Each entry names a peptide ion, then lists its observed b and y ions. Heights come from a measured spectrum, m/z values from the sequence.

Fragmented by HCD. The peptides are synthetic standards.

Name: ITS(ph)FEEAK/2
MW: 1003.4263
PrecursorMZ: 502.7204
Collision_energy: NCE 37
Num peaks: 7
147.113 76 y1
215.139 31 b2
218.150 100 y2
347.193 56 y3
476.235 42 y4
623.304 29 y5
790.302 11 y6

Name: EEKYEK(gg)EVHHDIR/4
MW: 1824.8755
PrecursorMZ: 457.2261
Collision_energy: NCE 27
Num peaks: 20
175.119 5 y1
259.092 2 b2
270.648 51 y4 2+
288.203 78 y2
339.178 21 y5 2+
383.204 9 y8 3+
388.712 28 y6 2+
403.230 18 y3
426.218 3 y9 3+
453.233 100 y7 2+
480.572 7 y10 3+
523.271 30 y11 3+
540.289 26 y4
550.251 1 b4
566.285 15 y12 3+
574.302 16 y8 2+
638.823 4 y9 2+
677.348 6 y5
720.355 7 y10 2+
776.416 2 y6

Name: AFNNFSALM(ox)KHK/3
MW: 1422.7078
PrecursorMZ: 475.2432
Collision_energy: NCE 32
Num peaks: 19
147.113 32 y1
219.113 56 b2
284.172 55 y2
333.156 5 b3
336.697 5 y5 2+
372.215 10 y6 2+
412.267 18 y3
415.731 23 y7 2+
447.199 3 b4
489.266 37 y8 2+
546.287 41 y9 2+
559.302 29 y4
603.308 98 y10 2+
672.386 35 y5
676.843 20 y11 2+
743.423 40 y6
830.455 100 y7
977.524 42 y8
1091.567 6 y9

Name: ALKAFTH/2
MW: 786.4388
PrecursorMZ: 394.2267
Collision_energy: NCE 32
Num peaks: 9
156.077 100 y1
185.128 16 b2
257.124 59 y2
302.166 26 y5 2+
358.708 13 y6 2+
384.261 6 b4
404.193 25 y3
475.230 70 y4
603.325 56 y5

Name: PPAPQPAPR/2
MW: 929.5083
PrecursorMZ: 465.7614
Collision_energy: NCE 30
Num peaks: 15
175.119 7 y1
195.113 24 b2
266.150 36 b3
272.172 6 y2
333.190 99 y6 2+
363.203 1 b4
368.709 10 y7 2+
417.235 41 y8 2+
440.262 64 y4
491.261 9 b5
568.320 8 y5
659.351 8 b7
665.373 100 y6
736.410 38 y7
833.463 88 y8

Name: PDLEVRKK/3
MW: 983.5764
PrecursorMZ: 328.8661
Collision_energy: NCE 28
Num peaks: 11
147.113 25 y1
213.087 30 b2
265.692 28 y4 2+
275.208 8 y2
326.171 14 b3
330.214 17 y5 2+
386.756 44 y6 2+
431.309 14 y3
444.269 81 y7 2+
530.377 56 y4
659.420 100 y5

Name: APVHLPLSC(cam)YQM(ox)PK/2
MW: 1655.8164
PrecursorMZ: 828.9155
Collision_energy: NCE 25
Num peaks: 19
169.097 4 b2
244.166 11 y2
391.201 3 y3
405.224 20 b4
518.309 61 b5
626.807 2 y10 2+
695.336 27 y11 2+
707.336 2 b12 2+
728.445 2 b7
744.871 5 y12 2+
793.397 6 y13 2+
842.354 1 y6
929.386 5 y7
1139.522 100 y9
1252.606 17 y10
1266.630 3 b11
1389.665 3 y11
1413.665 7 b12
1488.734 3 y12

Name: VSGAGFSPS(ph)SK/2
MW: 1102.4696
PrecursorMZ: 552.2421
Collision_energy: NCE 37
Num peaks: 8
147.113 100 y1
187.108 58 b2
234.145 11 y2
244.129 35 b3
315.166 13 b4
498.196 55 y4
585.228 36 y5
789.318 20 y7

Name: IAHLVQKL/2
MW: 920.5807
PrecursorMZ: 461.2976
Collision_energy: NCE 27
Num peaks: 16
132.102 6 y1
185.128 8 b2
260.197 21 y2
322.187 42 b3
369.237 100 y6 2+
388.255 6 y3
395.750 8 b7 2+
404.756 57 y7 2+
435.271 23 b4
487.324 17 y4
534.340 26 b5
600.408 25 y5
662.398 28 b6
737.467 19 y6
790.493 4 b7
808.504 14 y7

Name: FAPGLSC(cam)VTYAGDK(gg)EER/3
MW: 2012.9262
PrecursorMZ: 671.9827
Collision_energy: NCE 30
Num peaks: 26
175.119 13 y1
219.113 22 b2
304.162 15 y2
338.175 6 y4 2+
395.688 9 y5 2+
424.199 21 y6 2+
433.204 10 y3
459.717 21 y7 2+
541.249 9 y8 2+
591.773 5 y9 2+
641.307 3 y10 2+
675.342 20 y4
733.334 5 b7
790.369 16 y5
791.372 7 b14 2+
832.402 4 b8
847.390 100 y6
849.891 5 y14 2+
898.418 65 y15 2+
918.428 71 y7
933.936 4 y16 2+
1081.491 40 y8
1182.539 38 y9
1281.607 6 y10
1441.638 3 y11
1528.670 4 y12

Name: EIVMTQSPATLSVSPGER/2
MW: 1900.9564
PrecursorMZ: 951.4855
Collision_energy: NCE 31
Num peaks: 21
175.119 6 y1
243.134 36 b2
342.202 28 b3
458.236 24 y4
473.243 5 b4
545.268 27 y5
557.299 4 y11 2+
574.291 3 b5
644.336 8 y6
702.349 1 b6
731.368 23 y7
789.381 4 b7
844.452 11 y8
945.500 11 y9
1016.537 7 y10
1113.590 100 y11
1200.622 62 y12
1328.680 27 y13
1429.728 35 y14
1560.769 17 y15
1659.837 4 y16

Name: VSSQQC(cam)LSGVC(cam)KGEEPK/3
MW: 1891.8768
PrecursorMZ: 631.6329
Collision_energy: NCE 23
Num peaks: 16
187.108 29 b2
244.166 12 y2
402.198 5 b4
424.203 5 y7 2+
502.251 5 y4
530.257 3 b5
545.763 8 y10 2+
559.272 3 y5
602.306 6 y11 2+
682.321 29 y12 2+
746.350 47 y13 2+
810.379 20 y14 2+
825.367 6 b15 2+
847.398 3 y7
853.895 100 y15 2+
897.411 76 y16 2+